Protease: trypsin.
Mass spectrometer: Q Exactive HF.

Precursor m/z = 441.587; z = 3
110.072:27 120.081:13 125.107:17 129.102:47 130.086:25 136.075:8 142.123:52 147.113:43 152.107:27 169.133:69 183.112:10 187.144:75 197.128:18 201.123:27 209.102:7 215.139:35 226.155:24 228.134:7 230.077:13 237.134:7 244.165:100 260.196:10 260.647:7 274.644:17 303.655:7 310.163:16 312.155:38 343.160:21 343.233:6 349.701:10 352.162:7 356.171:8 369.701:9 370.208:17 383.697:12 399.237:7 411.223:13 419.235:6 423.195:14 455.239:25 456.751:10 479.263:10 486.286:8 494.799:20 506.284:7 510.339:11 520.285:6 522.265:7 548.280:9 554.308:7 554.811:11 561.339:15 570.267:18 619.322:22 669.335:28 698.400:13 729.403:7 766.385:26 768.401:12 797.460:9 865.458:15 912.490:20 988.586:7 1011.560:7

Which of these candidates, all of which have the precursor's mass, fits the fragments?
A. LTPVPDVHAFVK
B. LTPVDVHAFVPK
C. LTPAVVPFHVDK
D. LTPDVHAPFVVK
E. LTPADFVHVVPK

B, peptide LTPVDVHAFVPK.

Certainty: 99%
Fragment matches: y2 244.165, a2 187.144, y1-H2O 129.102, y1 147.113, PVD internal 312.155, b2 215.139, imm(H) 110.072, y1-NH3 130.086, VHAF internal 455.239, y2-H2O 226.155, PVDVHA internal 619.322, y8 912.490, b2-H2O 197.128, y10(3+) 370.208, y5 561.339, DVHA internal 423.195, PVDV internal 411.223, y6 698.400, imm(F) 120.081, y10(2+) 554.811, y6(2+) 349.701, y8(2+) 456.751, PVDVH internal 548.280, y7 797.460, HAF internal 356.171, y9 1011.560, DVH internal 352.162, y7(2+) 399.237, y9(2+) 506.284, y3 343.233